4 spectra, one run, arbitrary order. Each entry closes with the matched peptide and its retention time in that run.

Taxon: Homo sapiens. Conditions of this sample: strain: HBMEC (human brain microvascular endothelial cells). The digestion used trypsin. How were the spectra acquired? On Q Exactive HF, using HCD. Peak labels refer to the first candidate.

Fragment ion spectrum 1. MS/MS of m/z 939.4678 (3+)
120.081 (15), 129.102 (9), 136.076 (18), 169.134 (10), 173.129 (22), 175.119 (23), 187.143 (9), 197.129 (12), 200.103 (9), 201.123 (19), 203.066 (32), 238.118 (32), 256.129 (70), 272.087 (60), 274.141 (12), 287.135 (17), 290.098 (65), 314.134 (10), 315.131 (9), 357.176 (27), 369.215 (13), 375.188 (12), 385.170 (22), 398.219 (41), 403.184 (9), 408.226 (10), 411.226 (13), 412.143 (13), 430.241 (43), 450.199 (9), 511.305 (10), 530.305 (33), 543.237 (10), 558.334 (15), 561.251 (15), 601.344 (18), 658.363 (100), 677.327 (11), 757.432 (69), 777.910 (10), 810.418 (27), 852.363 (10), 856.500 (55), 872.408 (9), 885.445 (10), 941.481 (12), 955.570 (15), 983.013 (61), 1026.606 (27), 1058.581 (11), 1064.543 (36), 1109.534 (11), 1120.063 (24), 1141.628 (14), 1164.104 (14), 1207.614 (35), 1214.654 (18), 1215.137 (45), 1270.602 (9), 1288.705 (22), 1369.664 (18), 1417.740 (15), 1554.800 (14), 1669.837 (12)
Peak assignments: {"175.119": "y1", "530.305": "y6", "601.344": "y7", "658.363": "y8", "757.432": "y9", "856.500": "y10", "955.570": "y11", "1026.606": "y12", "1141.628": "y13", "1288.705": "y14", "1417.740": "y15", "1554.800": "y16", "777.910": "y16^2+", "1669.837": "y17", "983.013": "y20^2+", "1064.543": "y21^2+", "1164.104": "y23^2+", "1207.614": "y24^2+", "203.066": "b2", "290.098": "b3", "403.184": "b4", "561.251": "b6", "1120.063": "y22-17^2+", "272.087": "b3-18", "385.170": "b4-18", "543.237": "b6-18", "375.188": "a4", "169.134": "internal PV-28", "173.129": "internal SI-28", "197.129": "internal PV", "200.103": "internal AQ", "201.123": "internal SI", "287.135": "internal SAQ", "411.226": "internal PVVD", "450.199": "internal SAQY", "677.327": "internal PVVDHE", "120.081": "Imm-F", "136.076": "Imm-Y"}
Proposed peptide: SDSISAQYPVVDHEFDAVVVGAGGAGLR
Chance of being right: 0.99
RT: 53.6 min

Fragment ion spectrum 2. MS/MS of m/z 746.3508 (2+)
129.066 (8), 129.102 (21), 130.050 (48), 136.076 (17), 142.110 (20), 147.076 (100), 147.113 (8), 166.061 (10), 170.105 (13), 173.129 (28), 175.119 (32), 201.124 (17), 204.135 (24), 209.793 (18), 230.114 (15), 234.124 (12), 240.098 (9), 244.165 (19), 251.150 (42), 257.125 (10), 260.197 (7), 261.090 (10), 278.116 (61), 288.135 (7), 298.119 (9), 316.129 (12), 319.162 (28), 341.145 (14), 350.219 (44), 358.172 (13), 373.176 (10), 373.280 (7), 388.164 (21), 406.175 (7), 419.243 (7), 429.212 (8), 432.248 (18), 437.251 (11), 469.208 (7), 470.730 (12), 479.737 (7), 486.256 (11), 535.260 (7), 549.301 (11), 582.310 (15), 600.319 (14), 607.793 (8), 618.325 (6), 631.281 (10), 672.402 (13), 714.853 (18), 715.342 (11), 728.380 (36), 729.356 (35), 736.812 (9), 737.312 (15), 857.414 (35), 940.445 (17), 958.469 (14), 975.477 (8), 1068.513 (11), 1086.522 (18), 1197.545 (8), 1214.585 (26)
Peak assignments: {"147.076": "y1", "278.116": "y2", "406.175": "y3", "251.150": "b2", "350.219": "b3", "437.251": "b4", "600.319": "b5", "728.380": "b6", "857.414": "b7", "429.212": "b7^2+", "958.469": "b8", "479.737": "b8^2+", "1086.522": "b9", "1214.585": "b10", "607.793": "b10^2+", "129.066": "y1-18", "130.050": "y1-17", "261.090": "y2-17", "388.164": "y3-18", "419.243": "b4-18", "582.310": "b5-18", "940.445": "b8-18", "470.730": "b8-18^2+", "1068.513": "b9-18", "1197.545": "b10-17", "230.114": "internal TQ", "257.125": "internal QQ", "358.172": "internal TQQ", "136.076": "Imm-Y"}
Proposed peptide: IHVSYQETQQMQ
Chance of being right: 0.99
RT: 24.2 min

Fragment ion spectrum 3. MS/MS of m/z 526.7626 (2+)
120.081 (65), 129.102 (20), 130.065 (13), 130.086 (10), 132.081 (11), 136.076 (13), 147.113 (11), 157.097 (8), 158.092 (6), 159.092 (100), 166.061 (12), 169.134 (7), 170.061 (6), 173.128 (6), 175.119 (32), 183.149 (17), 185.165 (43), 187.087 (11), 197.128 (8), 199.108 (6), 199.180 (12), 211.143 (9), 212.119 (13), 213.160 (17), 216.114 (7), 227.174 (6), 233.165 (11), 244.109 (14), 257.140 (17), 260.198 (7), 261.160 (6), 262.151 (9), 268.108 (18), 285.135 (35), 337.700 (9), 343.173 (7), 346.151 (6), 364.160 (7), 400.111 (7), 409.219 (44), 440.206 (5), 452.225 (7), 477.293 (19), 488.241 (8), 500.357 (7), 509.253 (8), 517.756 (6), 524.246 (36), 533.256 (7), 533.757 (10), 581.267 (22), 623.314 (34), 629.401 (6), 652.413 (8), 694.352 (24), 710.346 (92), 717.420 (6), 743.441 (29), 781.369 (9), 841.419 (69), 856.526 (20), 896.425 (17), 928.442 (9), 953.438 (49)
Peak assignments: {"175.119": "y1", "262.151": "y2", "409.219": "y3", "524.246": "y4", "623.314": "y5", "710.346": "y6", "896.425": "y7", "953.438": "y8", "157.097": "b2", "343.173": "b3", "158.092": "y1-17", "440.206": "y7-17^2+", "129.102": "a2", "517.756": "precursor-18^2+", "216.114": "internal GW-28", "244.109": "internal GW", "120.081": "Imm-F", "159.092": "Imm-W"}
Proposed peptide: VGWSVDFSR
Chance of being right: 0.99
RT: 41.7 min

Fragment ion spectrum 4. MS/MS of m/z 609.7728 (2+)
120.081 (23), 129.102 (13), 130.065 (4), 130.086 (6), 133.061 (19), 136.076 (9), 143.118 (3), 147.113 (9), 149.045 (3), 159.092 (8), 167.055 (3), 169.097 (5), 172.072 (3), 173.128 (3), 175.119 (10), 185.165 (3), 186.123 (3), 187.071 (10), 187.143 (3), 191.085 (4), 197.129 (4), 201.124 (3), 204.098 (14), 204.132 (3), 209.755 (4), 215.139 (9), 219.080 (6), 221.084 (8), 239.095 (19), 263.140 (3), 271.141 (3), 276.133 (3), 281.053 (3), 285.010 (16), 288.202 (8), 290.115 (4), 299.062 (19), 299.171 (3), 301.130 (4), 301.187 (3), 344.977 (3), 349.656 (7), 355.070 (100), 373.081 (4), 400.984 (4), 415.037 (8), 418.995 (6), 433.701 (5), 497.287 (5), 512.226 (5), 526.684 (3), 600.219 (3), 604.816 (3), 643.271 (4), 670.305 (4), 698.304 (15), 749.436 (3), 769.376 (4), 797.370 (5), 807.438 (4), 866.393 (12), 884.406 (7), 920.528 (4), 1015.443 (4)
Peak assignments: {"133.061": "y1", "204.098": "y2", "301.130": "b2", "512.226": "b5", "698.304": "b6", "349.656": "b6^2+", "797.370": "b7", "884.406": "b8", "1015.443": "b9", "187.071": "y2-17", "866.393": "b8-18", "433.701": "b8-18^2+", "670.305": "a6", "769.376": "a7", "290.115": "internal SMA", "136.076": "Imm-Y", "159.092": "Imm-W"}
Proposed peptide: HYGPGWVSMAN
Chance of being right: 0.99
RT: 36.4 min